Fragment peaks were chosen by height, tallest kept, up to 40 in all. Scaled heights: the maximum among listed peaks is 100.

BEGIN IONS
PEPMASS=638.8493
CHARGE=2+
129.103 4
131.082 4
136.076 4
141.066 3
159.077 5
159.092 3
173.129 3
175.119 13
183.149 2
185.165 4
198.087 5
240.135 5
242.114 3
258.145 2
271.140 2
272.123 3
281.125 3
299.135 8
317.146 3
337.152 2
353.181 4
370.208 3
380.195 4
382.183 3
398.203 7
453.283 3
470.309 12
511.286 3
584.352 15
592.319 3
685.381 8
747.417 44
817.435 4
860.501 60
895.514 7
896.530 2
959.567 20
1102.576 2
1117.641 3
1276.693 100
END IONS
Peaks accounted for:
a2 131.082
immonium Y 136.076
b2-H2O 141.066
b2 159.077
y1 175.119
b3-H2O 198.087
int GTV-H2O 240.135
int GTV 258.145
b4-H2O 299.135
b4 317.146
b5-H2O 398.203
y4-NH3 453.283
y4 470.309
b6-H2O 511.286
y5 584.352
y6 747.417
y7 860.501
y8 959.567
y10 1117.641
Match: GTGTVLYNPVVR via the M+1 peak (75%)
Measured neutral mass: 1275.684 Da (M+1 peak)

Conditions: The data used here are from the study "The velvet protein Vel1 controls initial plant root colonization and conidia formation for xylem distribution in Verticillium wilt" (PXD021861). Taxon: Verticillium dahliae JR2. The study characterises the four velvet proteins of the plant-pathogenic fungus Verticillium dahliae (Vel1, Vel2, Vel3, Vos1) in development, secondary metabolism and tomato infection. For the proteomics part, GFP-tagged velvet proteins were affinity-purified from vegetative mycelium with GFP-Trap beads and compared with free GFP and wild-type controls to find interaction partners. Sample conditions: strain: JR2; material: mycelium; medium: potato dextrose medium; time: 72 h growth; extract: GFP-Trap affinity pull-down. Enzymatic digestion was performed using trypsin. Mass spectrometer used: Q Exactive HF. Fragment peaks have been charge-reduced to 1+ wherever their charge could be determined.